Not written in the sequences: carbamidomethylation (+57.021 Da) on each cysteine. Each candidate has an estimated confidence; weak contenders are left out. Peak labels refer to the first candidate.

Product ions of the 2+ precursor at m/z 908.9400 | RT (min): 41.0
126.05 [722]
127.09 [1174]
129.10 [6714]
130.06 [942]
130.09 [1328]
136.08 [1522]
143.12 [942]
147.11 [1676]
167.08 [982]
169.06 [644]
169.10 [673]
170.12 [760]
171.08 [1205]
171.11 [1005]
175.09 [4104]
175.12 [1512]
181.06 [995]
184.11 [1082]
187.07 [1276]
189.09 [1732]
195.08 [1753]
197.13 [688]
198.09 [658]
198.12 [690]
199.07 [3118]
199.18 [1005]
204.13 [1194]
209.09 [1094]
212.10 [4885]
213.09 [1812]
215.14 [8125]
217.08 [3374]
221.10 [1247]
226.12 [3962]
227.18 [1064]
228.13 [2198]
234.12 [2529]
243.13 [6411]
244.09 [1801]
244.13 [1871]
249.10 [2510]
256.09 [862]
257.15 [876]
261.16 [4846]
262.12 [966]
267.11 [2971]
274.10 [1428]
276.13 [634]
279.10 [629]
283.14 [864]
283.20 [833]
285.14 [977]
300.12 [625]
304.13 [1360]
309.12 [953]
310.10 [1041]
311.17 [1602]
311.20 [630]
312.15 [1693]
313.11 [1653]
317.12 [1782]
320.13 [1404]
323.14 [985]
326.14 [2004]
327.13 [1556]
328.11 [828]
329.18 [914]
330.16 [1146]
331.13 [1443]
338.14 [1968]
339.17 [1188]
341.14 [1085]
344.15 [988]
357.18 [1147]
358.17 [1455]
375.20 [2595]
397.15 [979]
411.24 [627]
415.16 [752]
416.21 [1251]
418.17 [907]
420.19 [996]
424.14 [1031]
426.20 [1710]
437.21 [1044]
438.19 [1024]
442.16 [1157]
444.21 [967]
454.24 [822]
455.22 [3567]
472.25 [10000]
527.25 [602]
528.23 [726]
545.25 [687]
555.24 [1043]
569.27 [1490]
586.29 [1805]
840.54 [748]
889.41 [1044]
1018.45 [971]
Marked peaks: 147.11: y1 +K | 261.16: y2 +N | 375.20: y3 +N | 472.25: y4 +P | 586.29: y5 +N | 889.41: y7 +TW[Oxidation] | 1018.45: y8 +E | 243.13: b2 +IE | 330.16: b3 +S | 129.10: y1-H2O | 130.09: y1-NH3 | 244.13: y2-NH3 | 358.17: y3-NH3 | 454.24: y4-H2O | 455.22: y4-NH3 | 569.27: y5-NH3 | 312.15: b3-H2O | 555.24: b6-H2O | 215.14: a2 | 228.13: internal-GGL | 244.09: internal-EGG | 256.09: internal-SEG-H2O | 274.10: internal-SEG | 326.14: internal-NPN | 331.13: internal-SEGG | 357.18: internal-EGGL | 418.17: internal-TW[Oxidation]N
ID: IESEGGLIETW[Oxidation]NPNNK
How sure: moderate
Other contenders: none close

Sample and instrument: enzyme=trypsin. Precursor fragmentation: HCD.